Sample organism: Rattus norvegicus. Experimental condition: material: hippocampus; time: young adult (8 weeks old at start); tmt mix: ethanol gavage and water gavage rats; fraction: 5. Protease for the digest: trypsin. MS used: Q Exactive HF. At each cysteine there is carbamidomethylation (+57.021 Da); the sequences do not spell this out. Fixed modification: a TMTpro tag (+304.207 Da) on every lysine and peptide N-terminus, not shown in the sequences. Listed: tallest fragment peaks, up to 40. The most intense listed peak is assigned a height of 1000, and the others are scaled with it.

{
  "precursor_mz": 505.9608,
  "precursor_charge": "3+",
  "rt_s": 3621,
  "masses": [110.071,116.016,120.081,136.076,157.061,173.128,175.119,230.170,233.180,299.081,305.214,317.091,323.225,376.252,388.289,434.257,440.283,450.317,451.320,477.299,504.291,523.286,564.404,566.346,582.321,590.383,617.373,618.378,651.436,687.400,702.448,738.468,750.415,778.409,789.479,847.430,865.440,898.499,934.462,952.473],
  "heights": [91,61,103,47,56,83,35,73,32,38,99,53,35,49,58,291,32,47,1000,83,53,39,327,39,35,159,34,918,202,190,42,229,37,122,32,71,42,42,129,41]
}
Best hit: EAICSSLK, very high, 99%
Calculated monoisotopic mass: 1514.8624 Da; Share of listed intensity explained: 74%; Bond coverage: 6 of 7; From protein: Vacuolar protein sorting-associated protein 18 homolog (Vps18, F7F0E9); Residues: 803-810; Neutral mass: 1514.861 Da; Order taken from the database: A2-I3
Labelled peaks: y1 = 451.320 | b3 = 618.378 | y2 = 564.404 | b1 = 434.257 | y4 = 738.468 | y3 = 651.436 | a3 = 590.383 | b6-H2O = 934.462 | b4 = 778.409 | tag ion = 305.214 | a2 = 477.299 | b5-H2O = 847.430 | b5 = 865.440 | y5 = 898.499 | b6 = 952.473 | a4 = 750.415